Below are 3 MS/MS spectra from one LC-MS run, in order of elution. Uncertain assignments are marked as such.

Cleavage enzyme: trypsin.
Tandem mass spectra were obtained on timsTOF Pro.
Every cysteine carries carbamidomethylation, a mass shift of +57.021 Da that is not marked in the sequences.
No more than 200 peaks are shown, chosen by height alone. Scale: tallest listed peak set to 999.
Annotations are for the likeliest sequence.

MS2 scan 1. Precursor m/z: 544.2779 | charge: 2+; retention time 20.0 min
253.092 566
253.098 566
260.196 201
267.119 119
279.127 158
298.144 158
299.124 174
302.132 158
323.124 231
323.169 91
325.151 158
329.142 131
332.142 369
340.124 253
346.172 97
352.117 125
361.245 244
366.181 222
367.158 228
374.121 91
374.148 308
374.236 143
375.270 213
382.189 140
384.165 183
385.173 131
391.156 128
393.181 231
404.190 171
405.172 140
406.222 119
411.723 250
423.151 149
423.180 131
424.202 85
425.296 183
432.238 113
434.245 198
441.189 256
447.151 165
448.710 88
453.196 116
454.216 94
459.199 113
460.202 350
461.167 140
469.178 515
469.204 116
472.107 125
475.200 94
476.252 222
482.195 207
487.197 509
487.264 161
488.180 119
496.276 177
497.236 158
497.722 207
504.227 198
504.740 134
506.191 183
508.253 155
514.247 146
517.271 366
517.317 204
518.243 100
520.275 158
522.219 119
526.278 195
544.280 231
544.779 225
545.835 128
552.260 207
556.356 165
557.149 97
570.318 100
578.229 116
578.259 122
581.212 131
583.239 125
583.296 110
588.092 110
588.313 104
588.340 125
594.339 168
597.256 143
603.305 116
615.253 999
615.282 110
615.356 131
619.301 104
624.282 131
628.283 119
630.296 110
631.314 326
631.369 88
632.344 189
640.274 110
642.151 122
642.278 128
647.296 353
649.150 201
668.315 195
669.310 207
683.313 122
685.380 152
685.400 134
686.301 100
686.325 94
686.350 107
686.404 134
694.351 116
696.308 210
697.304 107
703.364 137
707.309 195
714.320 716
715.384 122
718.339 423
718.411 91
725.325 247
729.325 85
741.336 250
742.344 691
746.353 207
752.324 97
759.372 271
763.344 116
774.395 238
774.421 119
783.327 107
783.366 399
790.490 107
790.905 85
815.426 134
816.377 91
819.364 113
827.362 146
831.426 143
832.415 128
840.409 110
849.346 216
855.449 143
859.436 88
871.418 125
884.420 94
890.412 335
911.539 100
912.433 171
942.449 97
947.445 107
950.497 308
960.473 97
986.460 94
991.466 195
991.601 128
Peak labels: 374.236 = y(4); 950.497 = y(9); 253.092 = b(2); 340.124 = b(3); 487.197 = b(4); 615.253 = b(5); 714.320 = b(6); 393.181 = b(7)++; 884.420 = b(8); 469.178 = b(4)-H2O; 299.124 = b(5)-H2O++; 696.308 = b(6)-H2O; 459.199 = a(4); 686.325 = a(6); 544.280 = p++; 544.779 = p++ iso1
Proposed peptide: HDSFQVAVGK
Confidence in the match: 0.65
Also possible: anything else, probability 0.35

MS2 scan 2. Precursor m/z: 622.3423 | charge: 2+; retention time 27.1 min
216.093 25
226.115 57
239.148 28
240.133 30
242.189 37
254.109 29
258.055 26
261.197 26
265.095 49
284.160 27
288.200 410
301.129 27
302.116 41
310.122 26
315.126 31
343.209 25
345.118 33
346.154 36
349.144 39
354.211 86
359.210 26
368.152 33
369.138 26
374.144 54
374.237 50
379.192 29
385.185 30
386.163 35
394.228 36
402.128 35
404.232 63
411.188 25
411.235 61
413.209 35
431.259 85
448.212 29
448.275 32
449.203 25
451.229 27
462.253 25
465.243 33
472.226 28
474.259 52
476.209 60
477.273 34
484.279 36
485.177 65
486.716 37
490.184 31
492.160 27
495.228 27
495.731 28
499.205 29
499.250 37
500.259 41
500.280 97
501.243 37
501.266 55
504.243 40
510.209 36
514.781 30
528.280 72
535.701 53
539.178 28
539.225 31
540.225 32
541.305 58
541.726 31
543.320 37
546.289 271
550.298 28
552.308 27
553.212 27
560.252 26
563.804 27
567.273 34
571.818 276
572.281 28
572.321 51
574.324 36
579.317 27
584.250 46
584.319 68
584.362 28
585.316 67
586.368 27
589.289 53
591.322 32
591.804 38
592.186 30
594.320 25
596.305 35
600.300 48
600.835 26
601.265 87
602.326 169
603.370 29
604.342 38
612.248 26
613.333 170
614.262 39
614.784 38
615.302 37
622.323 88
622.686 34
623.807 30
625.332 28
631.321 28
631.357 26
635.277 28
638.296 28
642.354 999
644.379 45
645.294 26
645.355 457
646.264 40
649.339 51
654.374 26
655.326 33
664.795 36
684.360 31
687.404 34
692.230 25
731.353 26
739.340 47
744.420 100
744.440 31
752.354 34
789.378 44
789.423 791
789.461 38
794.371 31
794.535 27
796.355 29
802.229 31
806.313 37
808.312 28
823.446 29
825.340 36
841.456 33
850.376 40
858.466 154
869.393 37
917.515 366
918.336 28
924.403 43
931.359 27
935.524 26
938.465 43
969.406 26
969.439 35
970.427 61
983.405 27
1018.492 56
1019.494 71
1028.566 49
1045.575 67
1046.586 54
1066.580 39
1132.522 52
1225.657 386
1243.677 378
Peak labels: 288.200 = y(2); 474.259 = y(4); 642.354 = y(6); 789.423 = y(7); 917.515 = y(8); 1045.575 = y(9); 571.818 = y(10)++; 602.326 = b(5); 841.456 = b(8); 528.280 = y(5)-NH3; 625.332 = y(6)-NH3; 514.781 = y(9)-NH3++; 584.319 = b(5)-H2O; 823.446 = b(8)-H2O; 938.465 = b(9)-H2O; 613.333 = p-H2O++; 1243.677 = p; 240.133 = internal PAA; 354.211 = internal PQK; 572.321 = y(10)++ iso1; 1046.586 = y(9) iso1
Proposed peptide: TPQKFPAADLR
Confidence in the match: 0.99

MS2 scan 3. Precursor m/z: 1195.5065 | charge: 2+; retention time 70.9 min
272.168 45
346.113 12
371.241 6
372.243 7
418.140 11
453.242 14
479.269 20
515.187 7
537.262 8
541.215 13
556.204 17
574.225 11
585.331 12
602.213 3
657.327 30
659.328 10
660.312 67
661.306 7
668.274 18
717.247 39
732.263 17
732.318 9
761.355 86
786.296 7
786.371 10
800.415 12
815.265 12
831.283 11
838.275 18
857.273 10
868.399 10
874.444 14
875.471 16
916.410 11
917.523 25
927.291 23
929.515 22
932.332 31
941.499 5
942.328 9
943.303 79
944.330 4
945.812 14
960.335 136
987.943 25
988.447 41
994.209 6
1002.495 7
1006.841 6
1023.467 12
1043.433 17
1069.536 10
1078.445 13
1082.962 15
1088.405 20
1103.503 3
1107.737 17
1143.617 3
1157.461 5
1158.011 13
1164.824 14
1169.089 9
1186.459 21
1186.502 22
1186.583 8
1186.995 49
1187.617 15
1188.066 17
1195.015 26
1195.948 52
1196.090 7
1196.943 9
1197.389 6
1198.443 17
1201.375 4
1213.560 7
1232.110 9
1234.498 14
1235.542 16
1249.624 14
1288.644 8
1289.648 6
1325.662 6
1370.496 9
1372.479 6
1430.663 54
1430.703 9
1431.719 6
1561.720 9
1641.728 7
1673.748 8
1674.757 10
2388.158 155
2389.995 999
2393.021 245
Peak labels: 272.168 = y(2); 371.241 = y(3); 660.312 = y(5); 761.355 = y(6); 874.444 = y(7); 1430.663 = y(12); 1673.748 = y(14); 987.943 = y(16)++; 1186.502 = p-H2O++; 1186.995 = p-NH3++; 988.447 = y(16)++ iso1; 1674.757 = y(14) iso1
Proposed peptide: DDGKWDNEPVCAEITCEVPR
Confidence in the match: 0.75
Also possible: anything else, probability 0.25